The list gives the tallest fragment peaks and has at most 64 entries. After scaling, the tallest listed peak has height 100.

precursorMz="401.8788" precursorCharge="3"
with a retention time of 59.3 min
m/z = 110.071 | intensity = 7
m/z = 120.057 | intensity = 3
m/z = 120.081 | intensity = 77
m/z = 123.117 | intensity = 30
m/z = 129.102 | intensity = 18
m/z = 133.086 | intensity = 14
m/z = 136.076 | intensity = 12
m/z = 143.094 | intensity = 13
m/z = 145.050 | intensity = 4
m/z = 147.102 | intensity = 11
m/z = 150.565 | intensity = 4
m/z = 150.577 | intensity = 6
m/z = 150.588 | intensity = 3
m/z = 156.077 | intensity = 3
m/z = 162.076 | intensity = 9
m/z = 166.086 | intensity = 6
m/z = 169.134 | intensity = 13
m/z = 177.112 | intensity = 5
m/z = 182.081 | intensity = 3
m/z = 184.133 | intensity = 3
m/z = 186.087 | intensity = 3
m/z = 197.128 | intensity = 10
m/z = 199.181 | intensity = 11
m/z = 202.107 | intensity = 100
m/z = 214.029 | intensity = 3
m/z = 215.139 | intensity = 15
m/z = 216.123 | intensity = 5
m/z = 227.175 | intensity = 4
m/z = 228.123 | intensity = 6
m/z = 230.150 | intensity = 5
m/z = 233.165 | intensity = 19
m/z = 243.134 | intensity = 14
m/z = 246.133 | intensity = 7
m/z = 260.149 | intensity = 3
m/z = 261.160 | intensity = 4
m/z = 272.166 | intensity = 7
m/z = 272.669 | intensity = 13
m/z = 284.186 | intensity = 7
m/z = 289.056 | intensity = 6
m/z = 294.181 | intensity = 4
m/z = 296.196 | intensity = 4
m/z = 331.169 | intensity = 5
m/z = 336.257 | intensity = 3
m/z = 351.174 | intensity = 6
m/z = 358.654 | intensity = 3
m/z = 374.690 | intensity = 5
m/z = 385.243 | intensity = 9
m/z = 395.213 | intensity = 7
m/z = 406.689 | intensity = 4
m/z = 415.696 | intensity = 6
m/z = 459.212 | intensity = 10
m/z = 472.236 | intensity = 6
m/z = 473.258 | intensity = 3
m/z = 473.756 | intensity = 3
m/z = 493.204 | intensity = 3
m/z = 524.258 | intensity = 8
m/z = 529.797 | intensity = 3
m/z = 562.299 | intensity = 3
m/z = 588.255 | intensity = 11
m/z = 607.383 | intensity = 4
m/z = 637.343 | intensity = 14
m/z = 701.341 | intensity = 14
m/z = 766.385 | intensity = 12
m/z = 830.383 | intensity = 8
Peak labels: 110.071 -> Imm-H; 120.081 -> Imm-F; 233.165 -> a2; 261.160 -> b2; 351.174 -> y5++; 395.213 -> y3-CH4SO; 406.689 -> y6-H2O++; 415.696 -> y6++; 459.212 -> y3; 472.236 -> y7++; 524.258 -> y4-CH4SO; 588.255 -> y4; 637.343 -> y5-CH4SO; 701.341 -> y5; 766.385 -> y6-CH4SO; 830.383 -> y6
Best match: FLLELEHRM[Oxidation]
Probability: 0.99
Share of listed intensity explained: 33%
Neutral mass: 1202.615 Da
Order not fixed by the main ion series: F1-L2, H7-M9

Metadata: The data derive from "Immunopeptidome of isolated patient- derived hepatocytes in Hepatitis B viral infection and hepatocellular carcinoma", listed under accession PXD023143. Taxonomy: Homo sapiens. Conditions of this sample: extract: HLA-I bound peptides (immunoprecipitation). Protease treatment was omitted before the peptides were measured. Recorded with HCD fragmentation (instrument: Orbitrap Fusion Lumos).